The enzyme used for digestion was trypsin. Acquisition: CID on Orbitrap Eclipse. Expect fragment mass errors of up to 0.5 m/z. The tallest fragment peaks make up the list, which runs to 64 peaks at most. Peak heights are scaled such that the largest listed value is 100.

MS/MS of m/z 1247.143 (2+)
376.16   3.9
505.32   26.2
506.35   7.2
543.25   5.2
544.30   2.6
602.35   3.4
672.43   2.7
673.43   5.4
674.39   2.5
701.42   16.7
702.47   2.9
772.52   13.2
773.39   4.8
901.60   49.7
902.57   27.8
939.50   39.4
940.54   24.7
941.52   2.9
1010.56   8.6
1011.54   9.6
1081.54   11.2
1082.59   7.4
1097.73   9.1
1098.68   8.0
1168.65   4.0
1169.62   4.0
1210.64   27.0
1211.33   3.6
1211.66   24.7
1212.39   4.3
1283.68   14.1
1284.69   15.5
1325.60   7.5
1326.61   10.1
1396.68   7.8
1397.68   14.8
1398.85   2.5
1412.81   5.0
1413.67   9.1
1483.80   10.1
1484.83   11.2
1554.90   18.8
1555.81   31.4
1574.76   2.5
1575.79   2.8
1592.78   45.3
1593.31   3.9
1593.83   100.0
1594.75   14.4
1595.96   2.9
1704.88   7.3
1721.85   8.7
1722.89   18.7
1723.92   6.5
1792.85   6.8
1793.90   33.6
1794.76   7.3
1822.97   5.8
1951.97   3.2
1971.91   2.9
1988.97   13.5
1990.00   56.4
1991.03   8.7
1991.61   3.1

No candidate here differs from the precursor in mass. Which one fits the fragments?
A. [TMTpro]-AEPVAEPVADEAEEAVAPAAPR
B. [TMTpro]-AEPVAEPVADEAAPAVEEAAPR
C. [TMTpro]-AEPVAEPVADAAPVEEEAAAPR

Which one? B, [TMTpro]-AEPVAEPVADEAAPAVEEAAPR. Matched fragment ions of the b and y series: 20 for A, 25 for B and 16 for C.

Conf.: 0.99
Ion assignments:
mz,ion
901.60,b6
1592.78,y16
939.50,y9
902.57,b6 iso1
1210.64,y12
505.32,b2
940.54,y9 iso1
1554.90,b13
1722.89,b15
701.42,b4
1283.68,b10
1988.97,y20
772.52,b5
1484.83,b12 iso1
1081.54,y11
1483.80,b12
1097.73,b8
1721.85,y17
1010.56,y10
1098.68,b8 iso1
1396.68,y14
1325.60,y13
1082.59,y11 iso1
506.35,b2 iso1
1792.85,y18
1723.92,b15 iso1
673.43,a4
543.25,y5
1412.81,b11
773.39,b5 iso1
1168.65,b9
376.16,b1
602.35,b3
1971.91,y20-NH3
702.47,b4 iso1
1575.79,y16-NH3
672.43,y6
1574.76,y16-H2O